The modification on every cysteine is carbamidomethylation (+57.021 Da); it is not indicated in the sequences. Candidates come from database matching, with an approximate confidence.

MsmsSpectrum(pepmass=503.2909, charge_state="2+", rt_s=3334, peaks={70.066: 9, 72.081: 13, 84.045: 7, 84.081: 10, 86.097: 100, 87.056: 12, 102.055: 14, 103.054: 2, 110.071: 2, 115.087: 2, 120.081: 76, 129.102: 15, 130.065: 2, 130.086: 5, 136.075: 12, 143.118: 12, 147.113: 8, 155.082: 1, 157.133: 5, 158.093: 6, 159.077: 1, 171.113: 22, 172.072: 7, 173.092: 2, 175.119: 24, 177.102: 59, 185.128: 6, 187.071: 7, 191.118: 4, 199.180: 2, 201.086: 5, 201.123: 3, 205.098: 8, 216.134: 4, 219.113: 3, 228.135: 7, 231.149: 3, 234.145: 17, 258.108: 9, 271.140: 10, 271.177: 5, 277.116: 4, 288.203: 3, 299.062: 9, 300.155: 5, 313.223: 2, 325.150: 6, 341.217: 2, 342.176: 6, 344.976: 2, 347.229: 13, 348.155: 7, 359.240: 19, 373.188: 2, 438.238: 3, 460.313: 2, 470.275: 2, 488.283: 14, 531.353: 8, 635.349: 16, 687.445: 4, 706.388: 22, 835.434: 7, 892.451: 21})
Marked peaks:
147.113	y1
234.145	y2
347.229	y3
460.313	y4
531.353	y5
687.445	y7
205.098	b2
129.102	y1-H2O
130.086	y1-NH3
216.134	y2-H2O
177.102	a2
157.133	int. AI-CO
172.072	int. NG
185.128	int. AI
201.123	int. LS
228.135	int. GVA
271.140	int. NGV
341.217	int. GVAI
342.176	int. NGVA
72.081	immonium V
84.081	immonium K-NH3
86.097	immonium L/I
87.056	immonium N
120.081	immonium F
Assignment: GFNGVAILSK
Confidence in the match: 70%
Alternative assignments: GFNGVALLSK (confidence 30%)
Leucine and isoleucine cannot be told apart here.
Likely interfering peptide: LGEAFEALR (2+, m/z 503.27): b2 171.113, y1 175.119, y2 288.203, b3 300.155, y3 359.240, y4 488.283, y5 635.349, y6 706.388, y7 835.434, y8 892.451

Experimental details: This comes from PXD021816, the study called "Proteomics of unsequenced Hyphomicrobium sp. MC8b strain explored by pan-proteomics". The sample was prepared from Hyphomicrobium sp. MC8b. Sample conditions: strain: MC8b; material: cells; medium: mineral minimal medium; time: exponential phase; genome: PRJEB40967. The proteins had been digested by trypsin. Data were collected on Q Exactive HF.